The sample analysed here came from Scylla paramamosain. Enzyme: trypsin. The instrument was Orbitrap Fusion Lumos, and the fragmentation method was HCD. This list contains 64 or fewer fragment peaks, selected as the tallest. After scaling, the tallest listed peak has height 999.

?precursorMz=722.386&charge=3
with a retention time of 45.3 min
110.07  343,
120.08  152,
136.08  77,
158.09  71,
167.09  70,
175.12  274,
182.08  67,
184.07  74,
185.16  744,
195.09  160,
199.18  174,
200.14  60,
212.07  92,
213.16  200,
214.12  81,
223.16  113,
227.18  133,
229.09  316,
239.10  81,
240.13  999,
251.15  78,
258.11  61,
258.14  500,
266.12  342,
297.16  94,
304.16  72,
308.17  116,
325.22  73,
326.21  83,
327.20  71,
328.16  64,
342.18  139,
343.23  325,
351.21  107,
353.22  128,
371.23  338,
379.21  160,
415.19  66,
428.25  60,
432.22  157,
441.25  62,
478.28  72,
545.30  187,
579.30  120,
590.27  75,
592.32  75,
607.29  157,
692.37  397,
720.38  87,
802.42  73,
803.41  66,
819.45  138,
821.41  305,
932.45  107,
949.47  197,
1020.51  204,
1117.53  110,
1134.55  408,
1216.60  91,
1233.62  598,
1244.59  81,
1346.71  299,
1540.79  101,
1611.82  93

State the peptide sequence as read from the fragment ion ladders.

From precursor m/z 722.386 and charge 3+, the neutral mass comes to 2164.136 Da.

The y series goes from the C-terminus, and its starting value is water plus a proton (19.018):
y1 175.12: +156.10 = R
y2 304.16: +129.04 = E
y3 432.22: +128.06 = Q
y4 545.30: +113.08 = L/I
y5 692.37: +147.07 = F
y6 821.41: +129.04 = E
y7 949.47: +128.06 = Q
y8 1020.51: +71.04 = A
y9 1134.55: +114.04 = N
y10 1233.62: +99.07 = V
y11 1346.71: +113.09 = L/I
y13 1540.79: +194.08 = a gap, perhaps G + H
y14 1611.82: +71.03 = A
Last y ion to MH+: 553.32 = a gap, not read here

Take a proton (1.007) as the start and read the b series from the N-terminus:
b2 213.16: +212.15 = a gap, perhaps L/I + V
b3 327.20: +114.04 = N
b4 441.25: +114.05 = N
b? 819.45: +378.20 = a gap, not read here

Across the two ladders, b 441.25 to the complement of y 1611.82: 113.08 = L/I

So far the sequence reads <gap 212.15>NNLA<gap 194.08>LVNAQEFLQER, with masses in place of the unread parts. Read L as L or I.

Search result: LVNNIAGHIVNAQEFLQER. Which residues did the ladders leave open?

The gap of 212.15 is LV, calculated 212.152.
The gap of 194.08 is GH, calculated 194.080.
Its calculated mass is 2164.139 Da, and the precursor gives 2164.136.

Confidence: confident, 99%
Fragment matches: 110.07 imm H | 120.08 imm F | 158.09 y1-NH3 | 167.09 internal GH-CO | 175.12 y1 | 185.16 a2 | 195.09 internal GH | 213.16 b2 | 214.12 internal VN | 223.16 internal HI-CO | 229.09 internal NN | 251.15 internal HI | 258.11 internal QE | 266.12 internal AGH | 304.16 y2 | 308.17 internal GHI | 327.20 b3 | 328.16 internal VNN | 342.18 internal NNI | 379.21 internal IAGH | 415.19 y3-NH3 | 432.22 y3 | 441.25 b4 | 545.30 y4 | 692.37 y5 | 802.42 b8-NH3 | 803.41 y6-H2O | 819.45 b8 | 821.41 y6 | 932.45 y7-NH3 | 949.47 y7 | 1020.51 y8 | 1117.53 y9-NH3 | 1134.55 y9 | 1216.60 y10-NH3 | 1233.62 y10 | 1346.71 y11 | 1540.79 y13 | 1611.82 y14